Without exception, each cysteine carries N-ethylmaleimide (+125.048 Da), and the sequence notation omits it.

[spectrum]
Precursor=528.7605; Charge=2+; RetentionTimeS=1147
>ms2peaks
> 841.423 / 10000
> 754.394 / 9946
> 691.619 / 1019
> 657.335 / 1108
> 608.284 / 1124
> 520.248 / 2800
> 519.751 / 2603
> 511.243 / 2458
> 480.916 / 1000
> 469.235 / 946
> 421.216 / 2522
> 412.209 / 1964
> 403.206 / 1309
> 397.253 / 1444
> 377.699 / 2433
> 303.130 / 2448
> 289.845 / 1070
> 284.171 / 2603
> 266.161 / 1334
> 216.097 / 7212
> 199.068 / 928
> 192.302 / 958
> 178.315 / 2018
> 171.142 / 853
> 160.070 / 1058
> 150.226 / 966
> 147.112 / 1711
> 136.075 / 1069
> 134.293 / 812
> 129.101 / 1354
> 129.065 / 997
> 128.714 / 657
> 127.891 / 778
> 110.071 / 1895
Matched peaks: 147.112 (y1+), 284.171 (y2+), 397.253 (y3+), 657.335 (y5+), 754.394 (y6+), 377.699 (y6++), 841.423 (y7+), 421.216 (y7++), 216.097 (b2+), 303.130 (b3+), 129.101 (y1-H2O+), 266.161 (y2-H2O+), 412.209 (y7-H2O++), 469.235 (y8-H2O++), 199.068 (b2-NH3+), 519.751 (p-H2O++), 520.248 (p-NH3++), 608.284 (int PEMIH), 110.071 (immonium H)
ID: TNSPEMIHK (firm)
Modified residues: none | Chemical formula: C44H73N13O15S | Monoisotopic mass: 1055.5070 Da | Error: -0.5 ppm | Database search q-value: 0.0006 | Precursor neutral mass: 1055.506 Da

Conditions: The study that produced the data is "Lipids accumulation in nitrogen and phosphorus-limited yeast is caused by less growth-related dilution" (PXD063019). The study covers Yarrowia lipolytica and Rhodotorula toruloides. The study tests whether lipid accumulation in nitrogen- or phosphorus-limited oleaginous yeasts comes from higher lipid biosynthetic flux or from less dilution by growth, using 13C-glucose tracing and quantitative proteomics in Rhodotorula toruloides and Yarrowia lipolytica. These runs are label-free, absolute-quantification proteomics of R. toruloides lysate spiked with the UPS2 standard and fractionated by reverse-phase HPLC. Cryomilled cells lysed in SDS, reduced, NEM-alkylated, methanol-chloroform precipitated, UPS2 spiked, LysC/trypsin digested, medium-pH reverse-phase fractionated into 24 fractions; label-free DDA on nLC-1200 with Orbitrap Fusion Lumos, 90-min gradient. Recorded for this sample: strain: IFO0880; material: cells; method: label-free data-dependent acquisition, Orbitrap Fusion Lumos. Proteins were subjected to digestion with trypsin. Fragmented using HCD.